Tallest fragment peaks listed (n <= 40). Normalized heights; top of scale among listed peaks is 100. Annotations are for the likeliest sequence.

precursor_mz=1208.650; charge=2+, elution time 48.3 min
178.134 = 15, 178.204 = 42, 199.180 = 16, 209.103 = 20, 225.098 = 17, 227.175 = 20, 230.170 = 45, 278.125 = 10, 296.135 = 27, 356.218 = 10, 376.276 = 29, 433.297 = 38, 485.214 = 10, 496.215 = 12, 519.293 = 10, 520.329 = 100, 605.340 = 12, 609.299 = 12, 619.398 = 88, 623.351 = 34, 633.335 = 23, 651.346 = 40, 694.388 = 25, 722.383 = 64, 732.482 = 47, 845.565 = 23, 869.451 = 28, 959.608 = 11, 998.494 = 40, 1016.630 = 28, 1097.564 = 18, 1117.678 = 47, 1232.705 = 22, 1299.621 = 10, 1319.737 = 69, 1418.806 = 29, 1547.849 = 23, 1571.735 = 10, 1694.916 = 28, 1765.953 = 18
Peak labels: {"199.180": "a2", "209.103": "HA internal", "225.098": "SH internal", "227.175": "b2", "230.170": "intact tag", "278.125": "ASH-18 internal", "296.135": "ASH internal", "356.218": "b3", "376.276": "y1", "433.297": "y2", "485.214": "HAFE internal", "520.329": "y3", "619.398": "y4", "623.351": "a6", "633.335": "b6-18", "651.346": "b6", "694.388": "a7", "722.383": "b7", "732.482": "y5", "845.565": "y6", "869.451": "b8", "959.608": "y7", "998.494": "b9", "1016.630": "y8", "1097.564": "b10", "1117.678": "y9", "1232.705": "y10", "1299.621": "b12", "1319.737": "y11", "1418.806": "y12", "1547.849": "y13", "1571.735": "b15", "1694.916": "y14", "1765.953": "y15"}
Best match: LLEASHAFEVSDTGNLIVSGK[TMT6plex]
Estimated probability: 0.99
PTMs: a TMT 6/10/11-plex tag on K21 | Formula: C104[13C]4H175N26[15N]O35 | Theoretical neutral mass: 2415.2848 Da | Share of listed intensity explained: 91% | Protein match: Fatty acid synthase (Fasn, P19096) | Residues: 937-957 | Species: Mus musculus | Residues the ladder does not order: A4-H6

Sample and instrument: The sample was taken from Mus musculus. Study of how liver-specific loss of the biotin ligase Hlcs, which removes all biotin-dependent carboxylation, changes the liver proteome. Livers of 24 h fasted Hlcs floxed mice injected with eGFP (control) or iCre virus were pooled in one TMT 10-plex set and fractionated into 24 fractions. Conditions of this sample: run type: fraction series; material: liver; genotype: Hlcs floxed; time: 24 h fasted; tmt mix: eGFP-injected control and iCre-injected Hlcs liver knockout; fraction: 1. The digestion used trypsin. Note that the data were acquired on Orbitrap Fusion Lumos with HCD fragmentation.